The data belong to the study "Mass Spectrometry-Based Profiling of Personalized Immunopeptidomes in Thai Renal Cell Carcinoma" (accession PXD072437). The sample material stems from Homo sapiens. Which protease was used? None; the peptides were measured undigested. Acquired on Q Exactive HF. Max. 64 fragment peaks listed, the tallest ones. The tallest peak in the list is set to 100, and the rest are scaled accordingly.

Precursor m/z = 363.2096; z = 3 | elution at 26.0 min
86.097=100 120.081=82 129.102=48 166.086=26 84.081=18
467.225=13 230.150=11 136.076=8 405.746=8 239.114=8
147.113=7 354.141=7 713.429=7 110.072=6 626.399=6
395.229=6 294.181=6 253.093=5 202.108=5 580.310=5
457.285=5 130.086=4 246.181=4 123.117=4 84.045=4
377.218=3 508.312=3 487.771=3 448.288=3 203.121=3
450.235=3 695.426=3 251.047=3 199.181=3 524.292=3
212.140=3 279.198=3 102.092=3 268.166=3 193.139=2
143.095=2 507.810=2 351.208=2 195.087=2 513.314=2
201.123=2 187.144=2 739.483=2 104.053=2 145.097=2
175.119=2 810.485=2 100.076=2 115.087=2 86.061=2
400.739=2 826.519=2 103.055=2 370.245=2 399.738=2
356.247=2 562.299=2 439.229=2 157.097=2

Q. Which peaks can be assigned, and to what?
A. {"y1+": 166.086, "y2+": 294.181, "y3+": 395.229, "y4+": 508.312, "y8++": 487.771, "b4+": 467.225, "b5+": 580.310, "y3-H2O+": 377.218, "b5-H2O+": 562.299, "a2+": 187.144, "a4+": 439.229, "internal TK-H2O": 212.140, "internal TK": 230.150, "internal TH": 239.114, "internal HD": 253.093, "internal THD": 354.141, "imm K-NH3": 84.081, "imm L/I": 86.097, "imm H": 110.072, "imm F": 120.081}

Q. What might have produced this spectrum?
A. LTHDIITKF (high)

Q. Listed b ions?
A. b4 and b5.